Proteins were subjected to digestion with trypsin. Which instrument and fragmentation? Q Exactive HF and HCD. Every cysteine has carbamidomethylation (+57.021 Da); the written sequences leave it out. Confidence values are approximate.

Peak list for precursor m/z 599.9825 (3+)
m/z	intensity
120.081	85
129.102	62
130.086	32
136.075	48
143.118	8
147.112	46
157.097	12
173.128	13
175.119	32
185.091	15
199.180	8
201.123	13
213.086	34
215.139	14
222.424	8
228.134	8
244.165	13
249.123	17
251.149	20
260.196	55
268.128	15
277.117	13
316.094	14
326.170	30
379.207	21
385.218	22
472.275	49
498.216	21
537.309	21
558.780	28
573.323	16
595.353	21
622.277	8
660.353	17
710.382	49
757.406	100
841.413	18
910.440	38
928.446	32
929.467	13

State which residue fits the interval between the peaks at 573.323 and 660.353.
Between the peaks lies a gap of 87.030, matching serine (S), for which the residue mass is 87.032.

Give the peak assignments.
y1 +K at 147.11, y2 +I at 260.20, y4 +PD at 472.28, y5 +T at 573.32, y6 +S at 660.35, y7 +P at 757.41, y7^2+ at 379.21, b5 at 385.22, b7 +PL at 595.35, b8 +D at 710.38, b9 +M at 841.41, b10 +S at 928.45, y1-18 at 129.10, y1-17 at 130.09, b3-18^2+ at 120.08, b10-18 at 910.44, internal PS-28 at 157.10, internal SL-28 at 173.13, internal PS at 185.09, internal SL at 201.12, internal PD at 213.09, internal PLD at 326.17, internal PSTPD at 498.22

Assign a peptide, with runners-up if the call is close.
1. KGAAGPLDMSLPSTPDIK (0.99)